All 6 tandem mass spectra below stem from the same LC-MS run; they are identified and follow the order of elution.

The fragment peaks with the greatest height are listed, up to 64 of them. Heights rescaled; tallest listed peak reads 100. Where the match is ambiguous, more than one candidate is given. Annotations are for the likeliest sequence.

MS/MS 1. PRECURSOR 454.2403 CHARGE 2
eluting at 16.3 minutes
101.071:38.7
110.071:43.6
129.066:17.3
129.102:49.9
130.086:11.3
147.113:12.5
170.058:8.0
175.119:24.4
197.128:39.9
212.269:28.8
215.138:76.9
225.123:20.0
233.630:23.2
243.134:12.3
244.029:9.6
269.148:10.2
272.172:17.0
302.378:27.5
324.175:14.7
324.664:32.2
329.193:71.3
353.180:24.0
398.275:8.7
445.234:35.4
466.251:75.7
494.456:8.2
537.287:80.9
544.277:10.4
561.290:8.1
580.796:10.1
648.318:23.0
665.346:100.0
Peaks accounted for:
175.119	y1 +R
272.172	y2 +P
329.193	y3 +G
466.251	y4 +H
233.630	y4++
537.287	y5 +A
269.148	y5++
665.346	y6 +Q
243.134	b2 +EI
648.318	y6-NH3
324.664	y6-NH3++
225.123	b2-H2O
353.180	b3-H2O
215.138	a2
445.234	p-H2O++
101.071	immonium Q
110.071	immonium H
Call: EIQAHGPR (confidence 99%)
Theoretical neutral mass: 906.4672 Da | Explained intensity: 73% | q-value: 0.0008

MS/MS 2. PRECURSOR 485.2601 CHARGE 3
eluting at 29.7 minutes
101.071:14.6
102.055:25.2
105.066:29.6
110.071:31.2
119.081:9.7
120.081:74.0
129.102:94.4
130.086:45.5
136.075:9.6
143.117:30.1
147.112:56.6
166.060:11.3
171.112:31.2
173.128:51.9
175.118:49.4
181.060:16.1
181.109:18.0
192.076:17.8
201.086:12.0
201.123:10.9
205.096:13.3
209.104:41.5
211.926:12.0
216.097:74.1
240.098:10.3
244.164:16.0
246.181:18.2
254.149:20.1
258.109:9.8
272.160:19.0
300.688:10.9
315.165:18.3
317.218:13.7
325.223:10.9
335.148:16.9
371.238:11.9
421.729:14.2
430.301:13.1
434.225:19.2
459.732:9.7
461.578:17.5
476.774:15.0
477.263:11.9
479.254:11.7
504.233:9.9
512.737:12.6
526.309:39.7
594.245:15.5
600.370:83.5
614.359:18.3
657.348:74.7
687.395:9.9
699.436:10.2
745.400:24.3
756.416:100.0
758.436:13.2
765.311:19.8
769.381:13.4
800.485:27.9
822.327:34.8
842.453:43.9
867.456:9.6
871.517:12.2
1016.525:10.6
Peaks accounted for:
147.112	y1 +K
246.181	y2 +V
317.218	y3 +A
430.301	y4 +L
687.395	y6 +EQ
758.436	y7 +A
1016.525	y9 +EE
461.578	y12+++ +HTK
209.104	b2 +AH
512.737	b9++
129.102	y1-H2O
130.086	y1-NH3
504.233	b9-NH3++
181.109	a2
479.254	p-H2O+++
101.071	immonium Q
102.055	immonium E
110.071	immonium H
Call: AHTKEEAEQLAVK (confidence 99%)
Theoretical neutral mass: 1452.7573 Da | Explained intensity: 28% | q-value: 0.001 | Protein match: Nesprin-1 (Syne1, Q6ZWR6)
Further peaks fit a co-eluting peptide: VATVPIKDK/2 at m/z 485.80, with b2 171.112, b3 272.160, y5 600.370, y6 699.436, y7 800.485, y8 871.517

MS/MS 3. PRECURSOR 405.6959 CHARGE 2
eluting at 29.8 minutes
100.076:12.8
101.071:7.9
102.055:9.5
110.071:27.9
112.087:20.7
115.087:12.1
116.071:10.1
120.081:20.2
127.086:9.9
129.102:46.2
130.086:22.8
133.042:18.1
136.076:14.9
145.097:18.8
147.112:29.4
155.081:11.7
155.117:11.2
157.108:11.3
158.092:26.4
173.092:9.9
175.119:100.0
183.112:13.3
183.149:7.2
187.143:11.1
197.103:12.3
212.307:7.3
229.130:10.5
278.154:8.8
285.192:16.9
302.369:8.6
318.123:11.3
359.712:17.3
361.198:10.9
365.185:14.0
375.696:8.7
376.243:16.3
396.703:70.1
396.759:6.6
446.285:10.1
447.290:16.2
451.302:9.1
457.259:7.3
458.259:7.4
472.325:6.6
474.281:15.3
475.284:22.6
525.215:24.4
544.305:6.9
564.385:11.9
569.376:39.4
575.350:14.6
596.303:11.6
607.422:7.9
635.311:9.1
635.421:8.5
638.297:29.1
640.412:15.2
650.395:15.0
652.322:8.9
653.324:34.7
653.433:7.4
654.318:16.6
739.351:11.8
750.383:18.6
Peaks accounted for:
147.112	y1 +K
278.154	y2 +M
365.185	y3 +S
525.215	y4 +C[Carbamidomethyl]
638.297	y5 +L
739.351	y6 +T
173.092	b2 +AT
129.102	y1-H2O
130.086	y1-NH3
155.081	b2-H2O
145.097	a2
133.042	immonium C(cam)
Call: ATLC[Carbamidomethyl]SMK (confidence 99%)
Theoretical neutral mass: 809.3775 Da | Explained intensity: 22% | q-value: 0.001

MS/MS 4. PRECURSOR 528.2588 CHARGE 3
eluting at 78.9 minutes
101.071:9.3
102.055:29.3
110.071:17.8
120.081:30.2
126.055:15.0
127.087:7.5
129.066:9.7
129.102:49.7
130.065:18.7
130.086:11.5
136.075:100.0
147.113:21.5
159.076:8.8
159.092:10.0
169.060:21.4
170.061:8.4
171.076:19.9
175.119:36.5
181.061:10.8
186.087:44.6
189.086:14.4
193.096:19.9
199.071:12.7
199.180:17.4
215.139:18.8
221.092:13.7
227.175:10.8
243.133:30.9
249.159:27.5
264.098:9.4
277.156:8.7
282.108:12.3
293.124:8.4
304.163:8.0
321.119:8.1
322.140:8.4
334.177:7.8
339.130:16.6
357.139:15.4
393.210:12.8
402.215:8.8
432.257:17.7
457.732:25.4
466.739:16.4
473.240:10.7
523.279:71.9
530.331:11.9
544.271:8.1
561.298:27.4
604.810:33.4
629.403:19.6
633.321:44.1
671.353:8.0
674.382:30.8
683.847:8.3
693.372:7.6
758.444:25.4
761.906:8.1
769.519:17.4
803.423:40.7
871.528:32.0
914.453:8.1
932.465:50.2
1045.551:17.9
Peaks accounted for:
175.119	y1 +R
304.163	y2 +E
432.257	y3 +K
561.298	y4 +E
674.382	y5 +L
803.423	y6 +E
402.215	y6++
932.465	y7 +E
466.739	y7++
1045.551	y8 +L
523.279	y8++
604.810	y9++ +Y
633.321	y10++ +G
683.847	y11++ +T
544.271	y4-NH3
393.210	y6-H2O++
914.453	y7-H2O
457.732	y7-H2O++
199.071	b2-H2O
357.139	b4-H2O
102.055	a1
189.086	a2
159.076	internal-TG
193.096	internal-GY-CO
215.139	internal-LE-CO
221.092	internal-GY
243.133	internal-LE
249.159	internal-YL-CO
277.156	internal-YL
322.140	internal-TGY
334.177	internal-GYL
136.075	immonium Y
Call: ESTGYLEELEKER (confidence 99%)
Theoretical neutral mass: 1581.7522 Da | Explained intensity: 60% | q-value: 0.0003

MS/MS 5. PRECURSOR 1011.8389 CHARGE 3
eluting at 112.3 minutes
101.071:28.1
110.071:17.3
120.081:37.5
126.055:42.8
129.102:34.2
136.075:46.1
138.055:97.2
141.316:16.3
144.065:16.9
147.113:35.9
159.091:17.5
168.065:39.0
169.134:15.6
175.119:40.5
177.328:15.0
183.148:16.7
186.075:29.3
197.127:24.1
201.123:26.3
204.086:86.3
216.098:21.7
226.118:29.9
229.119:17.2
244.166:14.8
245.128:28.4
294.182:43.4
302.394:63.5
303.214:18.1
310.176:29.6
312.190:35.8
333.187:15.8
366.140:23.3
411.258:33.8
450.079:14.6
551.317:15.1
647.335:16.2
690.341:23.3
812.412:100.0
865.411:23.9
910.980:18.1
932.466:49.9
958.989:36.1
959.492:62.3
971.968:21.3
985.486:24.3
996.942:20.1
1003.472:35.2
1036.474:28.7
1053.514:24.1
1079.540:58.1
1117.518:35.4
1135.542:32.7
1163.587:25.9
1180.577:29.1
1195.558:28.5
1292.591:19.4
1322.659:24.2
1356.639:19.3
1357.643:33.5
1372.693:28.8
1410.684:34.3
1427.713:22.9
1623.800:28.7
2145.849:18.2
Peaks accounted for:
147.113	y1 +K
303.214	y2 +R
932.466	y8
1079.540	y9 +F
1180.577	y10 +T
690.341	y12++ +AQ
1623.800	y14 +PF
812.412	y14++
958.989	y17++ +PPV
229.119	b2 +DL
1117.518	b10
1410.684	b13 +PPV
129.102	y1-H2O
1163.587	y10-NH3
1135.542	y20-NH3++
1053.514	b10-CH4SO
1357.643	b25-NH3++
201.123	a2
294.182	internal-PPV
101.071	immonium Q
120.081	immonium F
959.492	y17++ isotope
Call: DLQGM[Oxidation]EGEKLPPVPFAQTFGTNLEDRK (confidence 90%)
Theoretical neutral mass: 3032.4913 Da | Explained intensity: 40% | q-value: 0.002 | Protein match: Microtubule-associated protein 2 (Map2, P20357)

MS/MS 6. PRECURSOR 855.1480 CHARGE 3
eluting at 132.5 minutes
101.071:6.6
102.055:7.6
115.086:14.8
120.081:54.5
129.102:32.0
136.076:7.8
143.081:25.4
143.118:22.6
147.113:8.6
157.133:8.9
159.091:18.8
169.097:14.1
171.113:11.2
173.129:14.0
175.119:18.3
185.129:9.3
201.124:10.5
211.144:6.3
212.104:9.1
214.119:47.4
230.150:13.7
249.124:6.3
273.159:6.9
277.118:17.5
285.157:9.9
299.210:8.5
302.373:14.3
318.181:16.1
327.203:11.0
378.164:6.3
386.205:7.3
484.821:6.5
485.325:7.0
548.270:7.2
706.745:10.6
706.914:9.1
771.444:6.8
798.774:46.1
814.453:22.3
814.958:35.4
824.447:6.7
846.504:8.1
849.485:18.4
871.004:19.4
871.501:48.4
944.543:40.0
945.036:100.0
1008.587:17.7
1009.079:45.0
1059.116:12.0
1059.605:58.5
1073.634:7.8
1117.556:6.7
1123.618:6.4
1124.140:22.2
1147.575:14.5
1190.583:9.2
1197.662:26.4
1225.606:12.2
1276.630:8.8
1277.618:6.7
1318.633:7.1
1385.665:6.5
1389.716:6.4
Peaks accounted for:
175.119	y1 +R
484.821	y8++
706.914	y12++
814.453	y14++ +SQ
871.004	y15++ +L
944.543	y16++ +F
1008.587	y17++ +K
1059.116	y18++ +T
1123.618	y19++ +E
171.113	b2 +GI
318.181	b3 +F
548.270	b5 +ET
143.118	a2
849.485	p-NH3+++
378.164	internal-FET
101.071	immonium Q
102.055	immonium E
120.081	immonium F
485.325	y8++ isotope
814.958	y14++ isotope
Call: GIFETKFLSQIESDRLALLQVR (confidence 90%)
Theoretical neutral mass: 2562.4170 Da | Explained intensity: 30% | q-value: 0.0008
Further peaks fit a co-eluting peptide: AAALATVNAWAEQTGMKEWLEGEDLSEELKK/4 at m/z 855.43, with b2 143.081, y1 147.113, b3 214.119, b4 327.203, y7 846.504, y10 1147.575, y11 1276.630, y12 1389.716

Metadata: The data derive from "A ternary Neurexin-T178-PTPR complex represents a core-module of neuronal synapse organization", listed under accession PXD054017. The study's record names Mus musculus and Rattus norvegicus. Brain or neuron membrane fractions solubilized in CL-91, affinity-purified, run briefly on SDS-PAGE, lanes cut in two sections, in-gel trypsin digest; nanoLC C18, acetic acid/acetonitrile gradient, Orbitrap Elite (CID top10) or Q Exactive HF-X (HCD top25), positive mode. The digest was prepared with trypsin. Precursor fragmentation: HCD.